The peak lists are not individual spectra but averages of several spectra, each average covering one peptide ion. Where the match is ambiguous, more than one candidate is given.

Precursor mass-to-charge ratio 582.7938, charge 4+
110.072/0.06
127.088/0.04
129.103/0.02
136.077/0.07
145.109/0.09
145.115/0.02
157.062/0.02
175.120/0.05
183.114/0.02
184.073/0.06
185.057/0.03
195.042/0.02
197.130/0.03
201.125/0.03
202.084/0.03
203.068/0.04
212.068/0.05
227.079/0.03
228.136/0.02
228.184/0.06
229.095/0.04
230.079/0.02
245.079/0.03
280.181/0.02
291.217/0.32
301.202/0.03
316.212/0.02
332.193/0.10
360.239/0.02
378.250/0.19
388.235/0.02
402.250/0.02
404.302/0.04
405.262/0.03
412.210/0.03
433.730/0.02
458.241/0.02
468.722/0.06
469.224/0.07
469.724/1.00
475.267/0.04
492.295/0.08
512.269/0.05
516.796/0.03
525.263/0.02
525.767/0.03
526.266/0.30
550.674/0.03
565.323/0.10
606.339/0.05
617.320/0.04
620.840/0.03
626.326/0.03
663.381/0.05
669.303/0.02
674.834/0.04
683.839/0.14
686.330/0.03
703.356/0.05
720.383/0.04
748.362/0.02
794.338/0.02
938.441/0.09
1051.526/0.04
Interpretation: (itraq4)-MK(itraq4)DC(cam)DILSDEINNNSK(itraq4)
ID confidence: 99%
Calculated mass: 2327.1463 Da | Intensity explained: 72% | Backbone bonds with an ion: 12 of 15 | Order not shown by the fragments: M1-D3, L7-S8
Assignments:
110.072/0.06 "unassigned"
127.088/0.04 "unassigned"
129.103/0.02 "unassigned"
136.077/0.07 "unassigned"
145.109/0.09 "cleaved tag"
145.115/0.02 "unassigned"
157.062/0.02 "unassigned"
175.120/0.05 "unassigned"
183.114/0.02 "internal-LS-H2O"
184.073/0.06 "internal-NS-H2O"
185.057/0.03 "internal-SD-H2O"
195.042/0.02 "unassigned"
197.130/0.03 "unassigned"
201.125/0.03 "internal-LS"
202.084/0.03 "internal-NS"
203.068/0.04 "internal-SD"
212.068/0.05 "unassigned"
227.079/0.03 "unassigned"
228.136/0.02 "internal-IN"
228.184/0.06 "unassigned"
229.095/0.04 "internal-NN"
230.079/0.02 "unassigned"
245.079/0.03 "internal-DE"
280.181/0.02 "unassigned"
291.217/0.32 "y1"
301.202/0.03 "unassigned"
316.212/0.02 "unassigned"
332.193/0.10 "b3++"
360.239/0.02 "y2-H2O"
378.250/0.19 "y2"
388.235/0.02 "internal-K(itraq4)D"
402.250/0.02 "unassigned"
404.302/0.04 "unassigned"
405.262/0.03 "unassigned"
412.210/0.03 "b4++"
433.730/0.02 "unassigned"
458.241/0.02 "unassigned"
468.722/0.06 "unassigned"
469.224/0.07 "unassigned"
469.724/1.00 "b5++"
475.267/0.04 "y3-NH3"
492.295/0.08 "y3"
512.269/0.05 "unassigned"
516.796/0.03 "unassigned"
525.263/0.02 "unassigned"
525.767/0.03 "unassigned"
526.266/0.30 "b6++"
550.674/0.03 "unassigned"
565.323/0.10 "unassigned"
606.339/0.05 "y4"
617.320/0.04 "b8-H2O++"
620.840/0.03 "unassigned"
626.326/0.03 "b8++"
663.381/0.05 "b3"
669.303/0.02 "unassigned"
674.834/0.04 "b9-H2O++"
683.839/0.14 "b9++"
686.330/0.03 "unassigned"
703.356/0.05 "y5-NH3"
720.383/0.04 "y5"
748.362/0.02 "b10++"
794.338/0.02 "unassigned"
938.441/0.09 "b5"
1051.526/0.04 "b6"

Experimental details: Organism(s): Plasmodium falciparum. Fragmentation by HCD.